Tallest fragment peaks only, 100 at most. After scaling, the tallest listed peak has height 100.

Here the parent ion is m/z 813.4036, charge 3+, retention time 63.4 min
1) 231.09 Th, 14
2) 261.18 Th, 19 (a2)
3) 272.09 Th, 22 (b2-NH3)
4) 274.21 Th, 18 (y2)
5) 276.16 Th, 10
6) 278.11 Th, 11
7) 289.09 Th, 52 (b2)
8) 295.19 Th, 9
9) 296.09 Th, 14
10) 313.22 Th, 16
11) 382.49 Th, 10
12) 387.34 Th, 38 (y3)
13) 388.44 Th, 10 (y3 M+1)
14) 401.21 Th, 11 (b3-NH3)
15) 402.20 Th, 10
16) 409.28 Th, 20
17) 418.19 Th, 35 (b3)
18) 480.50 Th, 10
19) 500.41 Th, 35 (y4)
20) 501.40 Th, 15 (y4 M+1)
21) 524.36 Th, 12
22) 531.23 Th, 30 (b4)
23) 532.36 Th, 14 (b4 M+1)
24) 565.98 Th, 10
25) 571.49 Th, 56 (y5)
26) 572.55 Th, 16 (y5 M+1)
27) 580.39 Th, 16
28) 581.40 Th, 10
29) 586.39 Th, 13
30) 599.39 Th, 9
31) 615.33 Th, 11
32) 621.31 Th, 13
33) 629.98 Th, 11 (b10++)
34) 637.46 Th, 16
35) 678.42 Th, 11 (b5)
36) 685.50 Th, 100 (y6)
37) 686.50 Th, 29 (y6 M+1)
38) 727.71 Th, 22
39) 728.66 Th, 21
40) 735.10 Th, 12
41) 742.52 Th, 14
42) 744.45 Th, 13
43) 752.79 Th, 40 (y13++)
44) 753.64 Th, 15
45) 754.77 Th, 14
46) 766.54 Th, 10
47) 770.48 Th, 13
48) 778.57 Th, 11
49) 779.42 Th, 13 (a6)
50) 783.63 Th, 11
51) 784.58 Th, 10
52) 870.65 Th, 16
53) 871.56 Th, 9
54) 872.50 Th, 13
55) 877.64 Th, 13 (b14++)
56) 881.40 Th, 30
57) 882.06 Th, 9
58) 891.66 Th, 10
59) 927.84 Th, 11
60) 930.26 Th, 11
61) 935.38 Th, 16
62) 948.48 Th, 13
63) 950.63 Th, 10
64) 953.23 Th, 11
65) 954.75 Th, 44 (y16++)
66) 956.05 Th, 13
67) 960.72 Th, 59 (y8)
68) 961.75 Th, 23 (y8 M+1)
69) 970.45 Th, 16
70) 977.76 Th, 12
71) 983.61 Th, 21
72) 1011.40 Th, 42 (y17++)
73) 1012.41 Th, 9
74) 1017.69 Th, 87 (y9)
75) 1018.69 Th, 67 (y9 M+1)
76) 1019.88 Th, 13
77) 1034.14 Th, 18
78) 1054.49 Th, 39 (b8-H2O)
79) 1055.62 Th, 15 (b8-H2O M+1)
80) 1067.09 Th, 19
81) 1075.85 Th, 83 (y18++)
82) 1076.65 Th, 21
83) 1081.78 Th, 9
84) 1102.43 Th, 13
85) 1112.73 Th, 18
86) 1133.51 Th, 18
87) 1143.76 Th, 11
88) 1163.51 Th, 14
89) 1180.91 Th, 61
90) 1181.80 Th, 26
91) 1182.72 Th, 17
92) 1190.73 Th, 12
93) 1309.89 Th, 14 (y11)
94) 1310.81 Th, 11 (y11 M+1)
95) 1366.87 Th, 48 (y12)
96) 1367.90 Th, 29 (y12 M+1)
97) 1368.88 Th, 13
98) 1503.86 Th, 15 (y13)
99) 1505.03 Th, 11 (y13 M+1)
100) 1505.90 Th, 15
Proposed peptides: {"NC(pam)ELFEKHGEYGFQNALIVR": "likely, 75%", "another sequence or form": "unlikely, 25%"}
Measured neutral mass: 2437.189 Da

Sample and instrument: Species of origin: Ovis aries. Recorded for this sample: strain: Ile-de-France; material: granulosa cells from preovulatory follicles; fraction: gel band 2. The protease used was trypsin. For these measurements the instrument was LTQ Orbitrap Velos. Expect fragment mass errors of up to 0.5 m/z.